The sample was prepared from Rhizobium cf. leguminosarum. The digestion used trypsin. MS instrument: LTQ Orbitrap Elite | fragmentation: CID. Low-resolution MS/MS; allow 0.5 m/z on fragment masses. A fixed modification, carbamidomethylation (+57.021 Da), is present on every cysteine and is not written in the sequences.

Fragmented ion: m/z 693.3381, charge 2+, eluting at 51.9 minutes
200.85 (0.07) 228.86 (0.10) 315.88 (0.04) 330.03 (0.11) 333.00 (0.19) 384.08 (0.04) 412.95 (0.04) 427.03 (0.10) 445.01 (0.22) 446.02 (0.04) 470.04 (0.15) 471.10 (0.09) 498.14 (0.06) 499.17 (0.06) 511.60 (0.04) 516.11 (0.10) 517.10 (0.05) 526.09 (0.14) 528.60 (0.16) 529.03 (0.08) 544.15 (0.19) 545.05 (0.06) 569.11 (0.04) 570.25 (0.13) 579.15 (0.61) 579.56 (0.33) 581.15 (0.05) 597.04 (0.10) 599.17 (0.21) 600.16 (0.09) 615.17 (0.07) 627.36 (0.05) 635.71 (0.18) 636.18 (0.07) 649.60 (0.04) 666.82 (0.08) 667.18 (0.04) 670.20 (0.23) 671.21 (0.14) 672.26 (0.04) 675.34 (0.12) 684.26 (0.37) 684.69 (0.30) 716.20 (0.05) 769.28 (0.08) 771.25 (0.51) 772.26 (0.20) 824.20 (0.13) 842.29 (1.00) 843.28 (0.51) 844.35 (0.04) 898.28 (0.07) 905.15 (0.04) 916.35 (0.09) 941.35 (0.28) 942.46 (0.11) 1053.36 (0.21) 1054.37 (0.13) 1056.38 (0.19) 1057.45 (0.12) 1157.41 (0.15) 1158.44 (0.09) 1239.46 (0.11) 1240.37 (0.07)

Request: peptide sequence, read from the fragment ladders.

Since the precursor at m/z 693.3381 has charge 2+, its neutral mass is 1384.662 Da.

The y series goes from the C-terminus, and its starting value is water plus a proton (19.018):
y2 333.00: +313.98 = a gap that may be K/Q + W (this step gives no order)
y3 470.04: +137.04 = H
y4 599.17: +129.13 = E
y5 670.20: +71.03 = A
y6 771.25: +101.05 = T
y7 842.29: +71.04 = A
y8 941.35: +99.06 = V
y9 1056.38: +115.03 = D
y10 1157.41: +101.03 = T
From the final y ion to the full peptide (MH+): 228.26 = a gap that may be D + L/I, or E + V, or M + P, or N + N (this step gives no order)

b series, N-terminal residue first, counted from a proton (1.007):
b2 228.86: +227.85 = a gap that may be D + L/I, or E + V, or M + P, or N + N (this step gives no order)
b3 330.03: +101.17 = T
b4 445.01: +114.98 = D
b5 544.15: +99.14 = V
b6 615.17: +71.02 = A
b7 716.20: +101.03 = T
b9 916.35: +200.15 = a gap that may be A + E, or L/I + S, or T + V (this step gives no order)
b10 1053.36: +137.01 = H
b11 1239.46: +186.10 = W
What remains between the final b ion and the whole peptide (MH+, less water)? 128.20 = K/Q

These steps get as far as [227.85]TDVATAEHW(K/Q), leaving the gaps open.

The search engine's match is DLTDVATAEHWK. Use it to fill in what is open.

227.85 Da is DL, whose residues add up to 228.111.
Calculated mass 1384.662 Da; observed 1384.662 Da.

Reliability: 0.99
What each peak is: 333.00: y2 +WK; 470.04: y3 +H; 599.17: y4 +E; 670.20: y5 +A; 771.25: y6 +T; 842.29: y7 +A; 941.35: y8 +V; 1056.38: y9 +D; 528.60: y9 2+; 1157.41: y10 +T; 579.15: y10 2+; 635.71: y11 2+ +L; 228.86: b2 +DL; 330.03: b3 +T; 445.01: b4 +D; 544.15: b5 +V; 615.17: b6 +A; 716.20: b7 +T; 916.35: b9 +AE; 1053.36: b10 +H; 1239.46: b11 +W; 581.15: y4-H2O; 824.20: y7-H2O; 570.25: y10-H2O 2+; 427.03: b4-H2O; 526.09: b5-H2O; 769.28: b8-H2O; 898.28: b9-H2O; 516.11: a5; 684.26: p-H2O 2+; 446.02: b4 isotope; 545.05: b5 isotope; 600.16: y4 isotope; 772.26: y6 isotope; 843.28: y7 isotope; 942.46: y8 isotope; 1054.37: b10 isotope; 1057.45: y9 isotope; 1158.44: y10 isotope; 1240.37: b11 isotope